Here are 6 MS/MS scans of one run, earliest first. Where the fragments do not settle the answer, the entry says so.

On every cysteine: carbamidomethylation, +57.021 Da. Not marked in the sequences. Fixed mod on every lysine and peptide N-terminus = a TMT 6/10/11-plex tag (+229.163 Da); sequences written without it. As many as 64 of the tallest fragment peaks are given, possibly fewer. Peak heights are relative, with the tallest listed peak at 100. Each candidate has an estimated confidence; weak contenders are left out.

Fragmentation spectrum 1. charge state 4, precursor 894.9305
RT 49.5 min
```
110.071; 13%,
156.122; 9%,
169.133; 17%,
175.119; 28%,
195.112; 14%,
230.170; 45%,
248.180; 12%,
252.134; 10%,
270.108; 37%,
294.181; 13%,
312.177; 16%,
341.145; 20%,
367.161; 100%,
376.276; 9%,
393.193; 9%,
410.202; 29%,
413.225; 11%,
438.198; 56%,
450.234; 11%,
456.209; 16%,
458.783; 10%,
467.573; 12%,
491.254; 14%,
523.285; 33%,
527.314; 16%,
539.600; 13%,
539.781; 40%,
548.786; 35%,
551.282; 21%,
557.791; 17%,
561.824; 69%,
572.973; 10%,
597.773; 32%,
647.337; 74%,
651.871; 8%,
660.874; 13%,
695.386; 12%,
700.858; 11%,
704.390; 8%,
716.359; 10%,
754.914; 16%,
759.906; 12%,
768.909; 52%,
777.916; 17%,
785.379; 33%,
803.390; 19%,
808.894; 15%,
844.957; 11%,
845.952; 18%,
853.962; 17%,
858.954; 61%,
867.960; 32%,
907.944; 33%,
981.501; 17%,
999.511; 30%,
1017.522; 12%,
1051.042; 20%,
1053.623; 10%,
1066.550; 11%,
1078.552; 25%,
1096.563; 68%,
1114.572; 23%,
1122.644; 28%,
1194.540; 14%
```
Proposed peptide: NSQKHS[Phospho]PTSEPTPPGDALPPVSS[Phospho]PHTHR, probability 95%
What each peak is:
internal PPGD: 367.161
y5+: 647.337
b6-H3PO4++: 561.824
y10-H3PO4+: 1096.563
internal PPGDA: 438.198
b10-H3PO4++: 768.909
tag ion: 230.170
internal PGD: 270.108
y10-H3PO4++: 548.786
b12-H2O++: 907.944
b12-H3PO4++: 867.960
y10++: 597.773
y9-H3PO4+: 999.511
y1+: 175.119
b6-H3PO4+: 1122.644
internal PPGDAL: 551.282
b16-H3PO4++: 1051.042
internal PGDA: 341.145
y7-H3PO4+: 803.390
b5++: 527.314
y2+: 312.177
b10-H2O++: 808.894
internal PP: 195.112
y10+: 1194.540
H immonium: 110.071
b8-H3PO4++: 660.874
internal PPV: 294.181
y3+: 413.225
internal PTPPG: 450.234
b8-H2O++: 700.858
y6-H3PO4+: 716.359
b4++: 458.783
internal PPG: 252.134
b5+: 1053.623
b9-H3PO4++: 704.390

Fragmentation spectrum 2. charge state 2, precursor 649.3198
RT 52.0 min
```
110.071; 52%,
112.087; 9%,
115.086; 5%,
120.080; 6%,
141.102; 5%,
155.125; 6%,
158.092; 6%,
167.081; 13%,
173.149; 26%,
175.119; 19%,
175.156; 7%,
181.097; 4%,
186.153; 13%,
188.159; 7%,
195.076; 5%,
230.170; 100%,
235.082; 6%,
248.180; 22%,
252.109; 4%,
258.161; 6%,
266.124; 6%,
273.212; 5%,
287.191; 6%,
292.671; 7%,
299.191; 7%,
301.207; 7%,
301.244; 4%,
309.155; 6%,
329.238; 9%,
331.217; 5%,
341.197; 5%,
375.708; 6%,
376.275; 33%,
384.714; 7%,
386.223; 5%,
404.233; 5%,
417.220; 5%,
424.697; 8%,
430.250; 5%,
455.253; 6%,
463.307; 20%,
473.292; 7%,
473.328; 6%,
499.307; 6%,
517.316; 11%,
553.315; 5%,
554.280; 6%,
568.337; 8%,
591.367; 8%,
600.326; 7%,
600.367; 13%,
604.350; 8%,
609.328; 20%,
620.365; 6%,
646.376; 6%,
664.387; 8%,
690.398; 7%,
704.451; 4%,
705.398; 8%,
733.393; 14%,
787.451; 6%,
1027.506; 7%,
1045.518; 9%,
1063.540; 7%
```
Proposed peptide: S[Phospho]SLFHQGGR, probability 75% or SS[Phospho]LFHQGGR, probability 15%
Too few site-determining ions to place the modification firmly.
What each peak is (top candidate):
tag ion: 230.170
H immonium: 110.071
y1+: 175.119
R-NH3 immonium: 112.087
parent-H3PO4++: 600.326
y5+: 554.280
b3-H3PO4+: 499.307
y1-NH3+: 158.092
b4-H3PO4+: 646.376
F immonium: 120.080
y4+: 417.220
b2-H3PO4+: 386.223

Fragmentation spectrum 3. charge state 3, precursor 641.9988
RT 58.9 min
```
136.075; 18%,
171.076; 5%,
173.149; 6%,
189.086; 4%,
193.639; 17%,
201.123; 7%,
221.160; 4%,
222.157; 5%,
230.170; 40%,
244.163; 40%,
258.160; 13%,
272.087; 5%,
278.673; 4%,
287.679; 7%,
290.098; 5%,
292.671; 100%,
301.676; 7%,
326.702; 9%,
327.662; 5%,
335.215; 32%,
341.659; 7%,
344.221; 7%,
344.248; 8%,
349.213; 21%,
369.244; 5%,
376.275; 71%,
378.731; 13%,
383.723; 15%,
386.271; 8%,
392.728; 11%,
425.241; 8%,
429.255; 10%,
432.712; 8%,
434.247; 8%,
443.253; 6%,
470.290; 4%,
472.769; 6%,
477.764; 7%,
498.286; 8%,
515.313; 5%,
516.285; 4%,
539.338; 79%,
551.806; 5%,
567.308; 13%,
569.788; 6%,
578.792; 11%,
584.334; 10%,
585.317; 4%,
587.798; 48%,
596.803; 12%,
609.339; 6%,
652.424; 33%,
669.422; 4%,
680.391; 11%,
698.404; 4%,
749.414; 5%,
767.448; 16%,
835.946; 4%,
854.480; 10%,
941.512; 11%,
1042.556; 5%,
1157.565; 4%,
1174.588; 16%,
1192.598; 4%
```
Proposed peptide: RES[Phospho]LSTSSDLYK, probability 95%
What each peak is:
b3-H3PO4++: 292.671
y2+: 539.338
y1+: 376.275
b9-H3PO4++: 587.798
tag ion: 230.170
y3+: 652.424
b4-H3PO4++: 349.213
Y immonium: 136.075
b1++: 193.639
y4+: 767.448
b9-H3PO4+: 1174.588
b2++: 258.160
b5-H3PO4++: 392.728
y6+: 941.512
b3-H3PO4+: 584.334
y5+: 854.480
b5-H2O++: 432.712
b2-NH3+: 498.286
b1+: 386.271
b3++: 341.659
internal LS: 201.123
parent-H3PO4+++: 609.339
b6-H3PO4++: 443.253
internal SSD-H2O: 272.087
internal ST-H2O: 171.076
y7+: 1042.556
internal SSD: 290.098
b2+: 515.313
internal ST: 189.086

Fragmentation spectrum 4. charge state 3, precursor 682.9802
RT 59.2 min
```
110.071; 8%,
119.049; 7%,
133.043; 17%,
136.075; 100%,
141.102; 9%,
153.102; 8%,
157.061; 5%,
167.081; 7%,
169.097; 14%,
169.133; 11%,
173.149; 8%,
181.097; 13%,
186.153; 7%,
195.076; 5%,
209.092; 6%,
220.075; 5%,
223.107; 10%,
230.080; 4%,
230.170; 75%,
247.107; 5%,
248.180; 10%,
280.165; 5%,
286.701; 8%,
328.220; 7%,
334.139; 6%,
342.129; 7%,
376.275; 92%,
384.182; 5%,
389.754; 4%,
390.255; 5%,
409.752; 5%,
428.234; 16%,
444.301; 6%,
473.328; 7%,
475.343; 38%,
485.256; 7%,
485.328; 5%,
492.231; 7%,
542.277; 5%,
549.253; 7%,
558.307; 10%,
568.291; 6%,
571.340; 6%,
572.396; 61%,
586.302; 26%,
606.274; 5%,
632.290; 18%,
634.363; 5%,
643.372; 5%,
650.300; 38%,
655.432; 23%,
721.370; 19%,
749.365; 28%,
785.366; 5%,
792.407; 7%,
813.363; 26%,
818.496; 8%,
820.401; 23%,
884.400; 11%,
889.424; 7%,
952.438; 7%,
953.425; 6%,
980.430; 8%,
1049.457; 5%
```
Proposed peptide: M[Oxidation]DGTYACSYT[Phospho]PVK, probability 99%
What each peak is:
Y immonium: 136.075
y1+: 376.275
tag ion: 230.170
y3+: 572.396
b4+: 650.300
y2+: 475.343
b5-CH4SO+: 749.365
b4-CH4SO+: 586.302
b5+: 813.363
y4-H3PO4+: 655.432
b6-CH4SO+: 820.401
b4-H2O+: 632.290
C(cam) immonium: 133.043
b2-CH4SO+: 428.234
b6+: 884.400
y5-H3PO4+: 818.496
b7-CH4SO+: 980.430
y3++: 286.701
y4-H3PO4++: 328.220
b3+: 549.253
b3-CH4SO+: 485.256
b2+: 492.231
a5+: 785.366
y5-H3PO4++: 409.752

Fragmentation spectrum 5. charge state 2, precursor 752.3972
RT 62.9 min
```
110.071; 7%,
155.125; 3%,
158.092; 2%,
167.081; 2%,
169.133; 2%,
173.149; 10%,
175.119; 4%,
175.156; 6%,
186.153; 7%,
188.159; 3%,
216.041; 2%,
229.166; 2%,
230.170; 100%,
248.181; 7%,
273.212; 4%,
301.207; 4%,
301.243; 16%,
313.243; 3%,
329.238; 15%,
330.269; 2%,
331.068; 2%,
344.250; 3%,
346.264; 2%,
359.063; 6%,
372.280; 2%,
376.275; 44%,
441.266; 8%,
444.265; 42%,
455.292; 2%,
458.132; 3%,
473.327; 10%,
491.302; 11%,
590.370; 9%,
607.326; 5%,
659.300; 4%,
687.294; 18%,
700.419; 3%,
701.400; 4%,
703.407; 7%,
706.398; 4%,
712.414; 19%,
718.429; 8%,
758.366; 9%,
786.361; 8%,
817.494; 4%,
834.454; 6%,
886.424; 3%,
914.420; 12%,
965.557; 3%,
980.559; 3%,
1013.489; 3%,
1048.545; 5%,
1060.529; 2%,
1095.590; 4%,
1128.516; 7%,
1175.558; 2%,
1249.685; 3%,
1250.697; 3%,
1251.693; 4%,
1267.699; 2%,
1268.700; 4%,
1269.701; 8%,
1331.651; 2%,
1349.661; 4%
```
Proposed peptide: VDY[Phospho]VQVDK, probability 99%
What each peak is:
tag ion: 230.170
y1+: 376.275
b2+: 444.265
b3+: 687.294
a1+: 301.243
b1+: 329.238
b5+: 914.420
y2+: 491.302
a4+: 758.366
y3+: 590.370
y4+: 718.429
b4+: 786.361
b7+: 1128.516
parent-H3PO4++: 703.407
internal DY[Phospho]: 359.063
y5+: 817.494
y4-NH3+: 701.400
a3+: 659.300
b6+: 1013.489
a5+: 886.424
y4-H2O+: 700.419
internal DY[Phospho]V: 458.132
y6+: 1060.529
Y(ph) immonium: 216.041
y7+: 1175.558
internal DY[Phospho]-CO: 331.068

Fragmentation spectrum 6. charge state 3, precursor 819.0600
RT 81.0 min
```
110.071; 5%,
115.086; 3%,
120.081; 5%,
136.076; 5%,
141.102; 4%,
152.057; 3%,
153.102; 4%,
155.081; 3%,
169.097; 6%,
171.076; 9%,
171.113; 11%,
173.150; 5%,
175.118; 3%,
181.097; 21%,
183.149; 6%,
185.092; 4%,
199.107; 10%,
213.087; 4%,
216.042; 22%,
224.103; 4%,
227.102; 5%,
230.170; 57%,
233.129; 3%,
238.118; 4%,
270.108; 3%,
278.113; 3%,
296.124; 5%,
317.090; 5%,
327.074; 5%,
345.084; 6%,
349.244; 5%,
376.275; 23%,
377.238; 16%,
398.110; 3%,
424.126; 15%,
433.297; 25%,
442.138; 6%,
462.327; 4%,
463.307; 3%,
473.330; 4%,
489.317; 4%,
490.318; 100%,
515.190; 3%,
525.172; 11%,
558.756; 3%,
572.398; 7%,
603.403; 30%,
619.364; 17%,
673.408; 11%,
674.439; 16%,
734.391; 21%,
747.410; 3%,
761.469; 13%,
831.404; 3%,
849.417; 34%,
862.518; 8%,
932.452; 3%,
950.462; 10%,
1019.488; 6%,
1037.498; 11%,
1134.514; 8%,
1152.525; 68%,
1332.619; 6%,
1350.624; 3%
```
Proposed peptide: FLEDDTSDPTY[Phospho]TSALGGK, probability 70% or FLEDDTSDPT[Phospho]YTSALGGK, probability 25%
Too few site-determining ions to place the modification firmly.
What each peak is (top candidate):
b2+: 490.318
b8+: 1152.525
tag ion: 230.170
b5+: 849.417
y4+: 603.403
y2+: 433.297
y1+: 376.275
Y(ph) immonium: 216.042
b4+: 734.391
internal PT-H2O: 181.097
b3+: 619.364
b1+: 377.238
y5+: 674.439
internal PTY[Phospho]-H2O: 424.126
y6+: 761.469
internal LG: 171.113
b7+: 1037.498
internal PT: 199.107
b6+: 950.462
y7+: 862.518
b8-H2O+: 1134.514
b10-H2O+: 1332.619
b7-H2O+: 1019.488
internal TY[Phospho]: 345.084
internal PTY[Phospho]: 442.138
a1+: 349.244
internal TY[Phospho]-CO: 317.090
internal TY[Phospho]-H2O: 327.074
Y immonium: 136.076
F immonium: 120.081
a2+: 462.327
internal DP: 213.087
internal DP-CO: 185.092
b10+: 1350.624
b6-H2O+: 932.452
b5-H2O+: 831.404

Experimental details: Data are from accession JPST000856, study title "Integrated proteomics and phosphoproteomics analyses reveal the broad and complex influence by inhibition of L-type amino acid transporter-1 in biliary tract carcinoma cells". The sample originates from Homo sapiens. Sample details: strain: HuCCT1; material: biliary tract cancer cells; extract: IMAC phosphopeptide enrichment. The proteins had been digested by trypsin. MS/MS acquired on Q Exactive.